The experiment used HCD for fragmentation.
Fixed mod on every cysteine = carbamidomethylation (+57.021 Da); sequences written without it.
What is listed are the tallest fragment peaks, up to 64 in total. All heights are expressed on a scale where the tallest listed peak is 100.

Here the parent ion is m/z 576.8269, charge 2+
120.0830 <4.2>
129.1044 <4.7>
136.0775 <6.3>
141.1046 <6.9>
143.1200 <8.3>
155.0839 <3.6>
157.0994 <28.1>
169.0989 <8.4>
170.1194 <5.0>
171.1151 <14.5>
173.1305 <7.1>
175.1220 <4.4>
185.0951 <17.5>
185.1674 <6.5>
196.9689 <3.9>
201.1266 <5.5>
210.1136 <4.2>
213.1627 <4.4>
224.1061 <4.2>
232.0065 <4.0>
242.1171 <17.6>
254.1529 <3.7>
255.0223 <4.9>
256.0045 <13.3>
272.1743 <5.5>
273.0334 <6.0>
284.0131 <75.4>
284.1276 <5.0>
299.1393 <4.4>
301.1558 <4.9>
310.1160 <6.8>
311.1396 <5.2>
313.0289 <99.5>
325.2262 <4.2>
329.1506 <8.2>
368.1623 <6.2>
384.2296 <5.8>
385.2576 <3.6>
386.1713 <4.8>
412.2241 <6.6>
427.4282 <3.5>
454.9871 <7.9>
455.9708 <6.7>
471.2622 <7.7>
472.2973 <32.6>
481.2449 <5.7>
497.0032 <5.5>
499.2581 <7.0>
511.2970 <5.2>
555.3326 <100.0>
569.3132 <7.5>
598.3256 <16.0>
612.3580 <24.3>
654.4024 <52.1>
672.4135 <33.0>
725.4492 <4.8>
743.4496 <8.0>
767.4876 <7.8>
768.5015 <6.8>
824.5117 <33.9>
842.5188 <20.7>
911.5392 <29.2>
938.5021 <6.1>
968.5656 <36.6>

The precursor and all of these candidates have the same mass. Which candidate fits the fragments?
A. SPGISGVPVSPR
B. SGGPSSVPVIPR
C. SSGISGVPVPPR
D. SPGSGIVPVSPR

The answer is D, SPGSGIVPVSPR. b and y ions matched: 10 for A, 6 for B, 2 for C and 14 for D.

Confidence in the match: 99%
What each peak is: internal-GI-CO = 143.12, internal-PG = 155.08, a2+ = 157.10, internal-GI = 171.12, y1+ = 175.12, b2+ = 185.10, internal-IV-CO = 185.17, internal-IV = 213.16, b3-H2O+ = 224.11, b3+ = 242.12, y2+ = 272.17, internal-PGSG = 299.14, a4+ = 301.16, b4-H2O+ = 311.14, b4+ = 329.15, b5-H2O+ = 368.16, b5+ = 386.17, internal-PGSGI = 412.22, a6+ = 471.26, b6-H2O+ = 481.24, b6+ = 499.26, internal-PGSGIV = 511.30, y5+ = 555.33, b7+ = 598.33, y6+ = 654.40, y7+ = 767.49, y8+ = 824.51, y9+ = 911.54, y10+ = 968.57